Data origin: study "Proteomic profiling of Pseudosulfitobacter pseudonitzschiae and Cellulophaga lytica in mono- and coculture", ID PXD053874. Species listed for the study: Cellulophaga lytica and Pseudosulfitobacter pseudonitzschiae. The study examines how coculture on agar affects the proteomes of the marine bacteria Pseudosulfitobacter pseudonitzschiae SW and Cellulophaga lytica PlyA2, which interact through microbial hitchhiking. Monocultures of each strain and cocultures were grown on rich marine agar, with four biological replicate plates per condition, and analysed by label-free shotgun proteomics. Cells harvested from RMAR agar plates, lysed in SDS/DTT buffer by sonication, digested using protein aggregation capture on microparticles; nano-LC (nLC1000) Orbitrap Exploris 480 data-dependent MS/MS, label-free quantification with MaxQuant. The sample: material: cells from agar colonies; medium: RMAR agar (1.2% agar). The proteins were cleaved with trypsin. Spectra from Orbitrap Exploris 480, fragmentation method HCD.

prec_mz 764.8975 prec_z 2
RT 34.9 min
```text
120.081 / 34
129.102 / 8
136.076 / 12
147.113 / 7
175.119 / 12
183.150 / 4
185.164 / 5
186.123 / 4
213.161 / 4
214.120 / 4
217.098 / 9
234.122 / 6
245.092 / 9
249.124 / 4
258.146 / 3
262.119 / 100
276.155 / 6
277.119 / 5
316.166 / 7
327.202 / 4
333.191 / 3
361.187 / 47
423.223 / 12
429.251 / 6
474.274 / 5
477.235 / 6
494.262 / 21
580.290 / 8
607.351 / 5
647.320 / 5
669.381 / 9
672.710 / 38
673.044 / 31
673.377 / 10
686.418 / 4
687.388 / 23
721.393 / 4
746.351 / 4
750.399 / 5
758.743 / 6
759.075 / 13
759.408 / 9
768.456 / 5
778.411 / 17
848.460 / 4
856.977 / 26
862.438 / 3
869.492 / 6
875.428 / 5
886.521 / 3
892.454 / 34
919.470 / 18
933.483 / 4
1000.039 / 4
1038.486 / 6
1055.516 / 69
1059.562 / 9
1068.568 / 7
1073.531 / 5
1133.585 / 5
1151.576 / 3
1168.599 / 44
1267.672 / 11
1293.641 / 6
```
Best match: FNVLYNGNIAFEK - 0.99
PTMs: none; Monoisotopic mass: 1527.7722 Da; Error: +5.4 ppm; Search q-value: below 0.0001; Neutral mass: 1527.780 Da
Peaks accounted for: [(147.11, "y1"), (276.16, "y2"), (423.22, "y3"), (494.26, "y4"), (607.35, "y5"), (721.39, "y6"), (778.41, "y7"), (892.45, "y8"), (1055.52, "y9"), (1168.60, "y10"), (1267.67, "y11"), (262.12, "b2"), (361.19, "b3"), (474.27, "b4"), (129.10, "y1-H2O"), (258.15, "y2-H2O"), (477.24, "y4-NH3"), (875.43, "y8-NH3"), (1038.49, "y9-NH3"), (1151.58, "y10-NH3"), (245.09, "b2-NH3"), (234.12, "a2"), (333.19, "a3"), (185.16, "internal VL-CO"), (186.12, "internal NV-CO"), (213.16, "internal VL"), (214.12, "internal NV"), (249.12, "internal FE-CO"), (277.12, "internal FE"), (327.20, "internal NVL"), (120.08, "F immonium"), (136.08, "Y immonium")]